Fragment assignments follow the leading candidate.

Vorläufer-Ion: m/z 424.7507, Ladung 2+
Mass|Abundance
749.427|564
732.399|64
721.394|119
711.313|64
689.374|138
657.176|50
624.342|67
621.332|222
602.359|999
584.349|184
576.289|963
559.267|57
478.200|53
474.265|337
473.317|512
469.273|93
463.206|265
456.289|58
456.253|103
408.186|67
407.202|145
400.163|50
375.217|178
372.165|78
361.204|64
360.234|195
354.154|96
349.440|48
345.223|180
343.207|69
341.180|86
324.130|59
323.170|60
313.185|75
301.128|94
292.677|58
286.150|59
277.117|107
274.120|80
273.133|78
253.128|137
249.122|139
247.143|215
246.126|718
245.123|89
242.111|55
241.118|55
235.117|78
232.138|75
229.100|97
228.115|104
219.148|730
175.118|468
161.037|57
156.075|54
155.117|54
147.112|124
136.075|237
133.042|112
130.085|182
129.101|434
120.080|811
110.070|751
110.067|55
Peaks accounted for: 147.112 -> y1 | 360.234 -> y3 | 473.317 -> y4 | 602.359 -> y5 | 749.427 -> y6 | 375.217 -> y6^2 | 247.143 -> b2 | 129.101 -> y1-H2O | 130.085 -> y1-NH3 | 343.207 -> y3-NH3 | 456.289 -> y4-NH3 | 584.349 -> y5-H2O | 292.677 -> y5-H2O^2 | 732.399 -> y6-NH3 | 219.148 -> a2 | 456.253 -> int ELGR | 120.080 -> Imm-F
Peptide call: VFELGRK
Match probability: 98%
Mods: none; Theoretical neutral mass: 847.4916 Da; Mass error: -5.6 ppm; Explained intensity: 43%; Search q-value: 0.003

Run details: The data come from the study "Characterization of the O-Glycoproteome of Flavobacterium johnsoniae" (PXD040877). Organism of origin: Flavobacterium johnsoniae UW101. Conditions of this sample: strain: UW101; material: soluble fraction; extract: SDS-PAGE gel bands, trypsin digest. enzyme=trypsin. Data acquired on Orbitrap Fusion Lumos.